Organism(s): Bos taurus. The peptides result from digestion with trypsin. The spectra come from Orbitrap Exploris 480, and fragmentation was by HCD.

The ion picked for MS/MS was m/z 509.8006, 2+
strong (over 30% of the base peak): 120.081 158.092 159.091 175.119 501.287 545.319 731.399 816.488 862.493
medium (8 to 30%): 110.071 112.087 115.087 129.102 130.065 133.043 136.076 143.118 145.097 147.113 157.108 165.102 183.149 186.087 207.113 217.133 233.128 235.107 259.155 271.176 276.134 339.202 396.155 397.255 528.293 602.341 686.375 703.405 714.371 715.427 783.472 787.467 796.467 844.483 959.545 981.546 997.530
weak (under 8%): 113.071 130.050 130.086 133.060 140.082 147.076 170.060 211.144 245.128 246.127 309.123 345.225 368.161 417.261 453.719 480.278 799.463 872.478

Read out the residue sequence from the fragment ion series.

The precursor at m/z 509.8006, charge 2+, has a neutral mass of 1017.587 Da.

The y ladder begins at 19.018 (water plus a proton) and is read from the C-terminus:
y1 175.119: +156.101 = R
y? 602.341: +427.222 = a stretch of undetermined residues
y? 715.427: +113.086 = L/I
y? 862.493: +147.066 = F
Spacing between the final y ion and MH+: 156.10 = R

b ions in order from the N-terminus, measured from a proton (1.007):
b? 417.261: +416.254 = a stretch of undetermined residues
b? 545.319: +128.058 = Q
b? 731.399: +186.080 = W
b? 844.483: +113.084 = L/I
Gap between the last b ion and the whole peptide (MH+, less water): 156.10 = R

The peptide RFIQWLR is the match, with a theoretical mass of 1017.587 Da. The steps do not tell L from I, so the letters chosen there are not shown by the ladders.

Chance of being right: 0.99
Assignments: y1 at 175.12 | y4 at 602.34 | y5 at 715.43 | y6 at 862.49 | b3 at 417.26 | b4 at 545.32 | b5 at 731.40 | b6 at 844.48 | y1-H2O at 157.11 | y1-NH3 at 158.09 | y2-NH3 at 271.18 | b4-NH3 at 528.29 | b5-NH3 at 714.37 | a5 at 703.41 | a6 at 816.49 | precursor-NH3(2+) at 501.29 | imm. R-NH3 at 112.09 | imm. F at 120.08 | imm. W at 159.09